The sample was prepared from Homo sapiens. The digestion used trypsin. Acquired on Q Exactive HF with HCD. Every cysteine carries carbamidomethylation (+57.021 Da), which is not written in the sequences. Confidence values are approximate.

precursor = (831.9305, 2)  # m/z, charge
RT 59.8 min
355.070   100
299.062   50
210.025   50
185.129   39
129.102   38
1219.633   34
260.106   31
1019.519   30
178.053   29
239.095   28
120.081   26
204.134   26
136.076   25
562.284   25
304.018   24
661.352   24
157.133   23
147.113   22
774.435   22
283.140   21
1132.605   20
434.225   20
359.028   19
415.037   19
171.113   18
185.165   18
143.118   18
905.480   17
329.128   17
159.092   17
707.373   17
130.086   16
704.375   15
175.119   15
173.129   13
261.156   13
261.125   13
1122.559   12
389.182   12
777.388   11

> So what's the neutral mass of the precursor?
1661.846 Da, from (m/z − 1.00728) × 2.

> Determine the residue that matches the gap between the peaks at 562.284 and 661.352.
With a residue mass of 99.068, valine (V) matches the gap of 99.068.

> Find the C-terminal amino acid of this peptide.
Lysine (K).

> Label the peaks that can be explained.
y(1)-H2O = 129.102, y(1)-NH3 = 130.086, y(1) = 147.113, a(2) = 157.133, b(2) = 185.129, y(2) = 204.134, y(4) = 434.225, y(5) = 562.284, y(6) = 661.352, y(7) = 774.435, y(8) = 905.480, y(9) = 1019.519, y(10) = 1132.605, y(11) = 1219.633

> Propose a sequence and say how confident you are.
ALMQSLNMLVQTEGK, near certain, 99%

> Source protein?
Probable bifunctional dTTP/UTP pyrophosphatase/methyltransferase protein (ASMTL, O95671), residues 569 to 583.

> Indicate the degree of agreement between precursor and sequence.
The calculated m/z is 831.9313, so the error is -1.0 ppm.

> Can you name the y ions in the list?
y1, y2, y4, y5, y6, y7, y8, y9, y10 and y11.